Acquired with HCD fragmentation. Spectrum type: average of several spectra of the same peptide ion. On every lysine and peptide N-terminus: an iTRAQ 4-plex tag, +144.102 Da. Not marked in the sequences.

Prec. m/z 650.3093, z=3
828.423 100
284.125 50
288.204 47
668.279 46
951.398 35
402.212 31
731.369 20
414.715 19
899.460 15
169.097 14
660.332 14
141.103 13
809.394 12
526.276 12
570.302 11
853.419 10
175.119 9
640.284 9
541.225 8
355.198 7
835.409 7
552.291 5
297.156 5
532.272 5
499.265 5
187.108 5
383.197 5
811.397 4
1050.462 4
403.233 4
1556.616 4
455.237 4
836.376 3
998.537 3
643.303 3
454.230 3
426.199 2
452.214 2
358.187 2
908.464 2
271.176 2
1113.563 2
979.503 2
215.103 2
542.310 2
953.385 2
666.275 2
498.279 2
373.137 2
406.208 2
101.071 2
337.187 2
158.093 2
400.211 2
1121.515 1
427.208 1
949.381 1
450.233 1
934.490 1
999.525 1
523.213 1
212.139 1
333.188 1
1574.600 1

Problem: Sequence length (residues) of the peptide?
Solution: Number of residues: 17.

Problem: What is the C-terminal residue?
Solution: Residue: arginine (R).

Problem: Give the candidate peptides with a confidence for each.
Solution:
1) STS(+79.97)PAPADVAPAQEDLR, 99%

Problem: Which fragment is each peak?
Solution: imm Q = 101.07 | internal-PA-CO = 141.10 | y1-NH3 = 158.09 | internal-PA = 169.10 | y1 = 175.12 | internal-DV-CO = 187.11 | internal-DV = 215.10 | y2-NH3 = 271.18 | internal-PAD = 284.13 | y2 = 288.20 | internal-PAQ = 297.16 | b2 = 333.19 | internal-PAPA = 337.19 | internal-QED = 373.14 | internal-PADV = 383.20 | b3-H3PO4 = 402.21 | y3 = 403.23 | y7 2+ = 414.72 | internal-PAQE = 426.20 | internal-PAQE iso1 = 427.21 | y8 2+ = 450.23 | internal-PAPAD = 452.21 | internal-PADVA = 454.23 | b4-H3PO4 = 499.27 | y4 = 532.27 | internal-PAQED = 541.23 | b5-H3PO4 = 570.30 | a5 = 640.28 | y5-NH3 = 643.30 | y5 = 660.33 | b5 = 668.28 | y6 = 731.37 | y7-NH3 = 811.40 | y7 = 828.42 | b7 = 836.38 | b8-H3PO4 = 853.42 | y8 = 899.46 | b8 = 951.40 | y9 = 998.54 | y9 iso1 = 999.53 | b9 = 1050.46 | y10 = 1113.56

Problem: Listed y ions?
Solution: y1, y2, y3, y4, y5, y6, y7, y8, y9 and y10.